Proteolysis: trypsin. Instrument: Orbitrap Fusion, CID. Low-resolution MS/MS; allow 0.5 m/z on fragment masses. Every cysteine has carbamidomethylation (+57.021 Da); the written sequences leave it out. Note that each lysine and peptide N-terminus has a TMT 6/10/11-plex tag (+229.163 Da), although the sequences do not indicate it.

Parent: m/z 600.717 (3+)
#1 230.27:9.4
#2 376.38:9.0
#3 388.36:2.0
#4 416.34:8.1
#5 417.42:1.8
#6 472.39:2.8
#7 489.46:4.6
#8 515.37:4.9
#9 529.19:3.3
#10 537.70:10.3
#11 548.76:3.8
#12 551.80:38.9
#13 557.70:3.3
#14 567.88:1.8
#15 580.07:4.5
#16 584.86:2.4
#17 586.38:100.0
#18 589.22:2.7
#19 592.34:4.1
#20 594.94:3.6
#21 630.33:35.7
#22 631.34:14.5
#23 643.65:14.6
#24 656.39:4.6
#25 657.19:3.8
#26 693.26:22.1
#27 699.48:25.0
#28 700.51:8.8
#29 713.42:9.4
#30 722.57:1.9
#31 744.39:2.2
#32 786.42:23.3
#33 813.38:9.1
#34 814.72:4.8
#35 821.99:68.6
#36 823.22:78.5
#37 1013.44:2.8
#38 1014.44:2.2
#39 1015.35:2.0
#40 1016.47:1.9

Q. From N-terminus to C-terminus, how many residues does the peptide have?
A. 10 residues long.

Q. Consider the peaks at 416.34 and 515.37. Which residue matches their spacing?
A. Delta = 99.03; match: valine (V) (residue mass 99.07).

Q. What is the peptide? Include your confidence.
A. WVDGGKPLLK (confidence 99%)

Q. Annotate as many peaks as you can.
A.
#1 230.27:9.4 [unassigned]
#2 376.38:9.0 [y1]
#3 388.36:2.0 [a1]
#4 416.34:8.1 [b1]
#5 417.42:1.8 [b1 13C]
#6 472.39:2.8 [y2-NH3]
#7 489.46:4.6 [y2]
#8 515.37:4.9 [b2]
#9 529.19:3.3 [y5²⁺]
#10 537.70:10.3 [unassigned]
#11 548.76:3.8 [unassigned]
#12 551.80:38.9 [b6²⁺]
#13 557.70:3.3 [y6²⁺]
#14 567.88:1.8 [unassigned]
#15 580.07:4.5 [unassigned]
#16 584.86:2.4 [unassigned]
#17 586.38:100.0 [y7²⁺]
#18 589.22:2.7 [unassigned]
#19 592.34:4.1 [unassigned]
#20 594.94:3.6 [precursor-H2O³⁺]
#21 630.33:35.7 [b3]
#22 631.34:14.5 [b3 13C]
#23 643.65:14.6 [y8²⁺]
#24 656.39:4.6 [b8²⁺]
#25 657.19:3.8 [unassigned]
#26 693.26:22.1 [y9²⁺]
#27 699.48:25.0 [y4]
#28 700.51:8.8 [y4 13C]
#29 713.42:9.4 [b9²⁺]
#30 722.57:1.9 [unassigned]
#31 744.39:2.2 [b5]
#32 786.42:23.3 [unassigned]
#33 813.38:9.1 [unassigned]
#34 814.72:4.8 [unassigned]
#35 821.99:68.6 [unassigned]
#36 823.22:78.5 [unassigned]
#37 1013.44:2.8 [unassigned]
#38 1014.44:2.2 [unassigned]
#39 1015.35:2.0 [unassigned]
#40 1016.47:1.9 [unassigned]

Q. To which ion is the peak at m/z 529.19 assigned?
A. m/z 529.19 = y5²⁺; the last 5 residues (KPLLK), charge 2+.

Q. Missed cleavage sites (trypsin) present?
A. There are none.

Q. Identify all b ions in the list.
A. b1, b2, b3, b5, b6, b8 and b9.

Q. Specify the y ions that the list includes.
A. y1, y2, y4, y5, y6, y7, y8 and y9.